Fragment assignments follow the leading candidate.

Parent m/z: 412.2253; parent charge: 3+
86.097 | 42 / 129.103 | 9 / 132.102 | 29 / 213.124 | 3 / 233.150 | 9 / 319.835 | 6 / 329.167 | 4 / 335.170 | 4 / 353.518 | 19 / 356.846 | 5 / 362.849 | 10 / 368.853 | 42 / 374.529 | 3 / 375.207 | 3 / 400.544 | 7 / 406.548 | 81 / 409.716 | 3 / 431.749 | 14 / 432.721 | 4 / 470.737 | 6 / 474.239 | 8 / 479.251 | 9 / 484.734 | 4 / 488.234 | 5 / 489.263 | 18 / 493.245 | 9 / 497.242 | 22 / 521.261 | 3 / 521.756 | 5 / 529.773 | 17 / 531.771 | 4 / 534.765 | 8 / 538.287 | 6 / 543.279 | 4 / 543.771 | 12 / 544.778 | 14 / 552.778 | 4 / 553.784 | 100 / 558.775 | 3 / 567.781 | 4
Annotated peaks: 86.097 is imm(L/I); 132.102 is y1+; 233.150 is y2+; 406.548 is parent-NH3+++; 431.749 is y7++; 489.263 is y8++; 493.245 is b8-NH3++; 543.279 is b9-H2O++; 543.771 is b9-NH3++; 544.778 is y9-H2O++; 553.784 is y9++
Likeliest peptide: KEDRGRPYTL [0.99]
Modified residues: none; Error: +6.1 ppm; Share of listed intensity explained: 59%; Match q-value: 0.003; Species: Homo sapiens; Order not fixed by the main ion series: R4-Y8

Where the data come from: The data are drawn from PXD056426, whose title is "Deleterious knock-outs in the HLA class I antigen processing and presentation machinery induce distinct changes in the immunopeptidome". Sample from Homo sapiens. The sample: strain: HAP1; material: cultured cells; extract: HLA class I immunopeptides (W6/32 immunoprecipitation). Sample preparation did not include digestion with a protease. Fragment spectra were generated by HCD and measured on Q Exactive HF.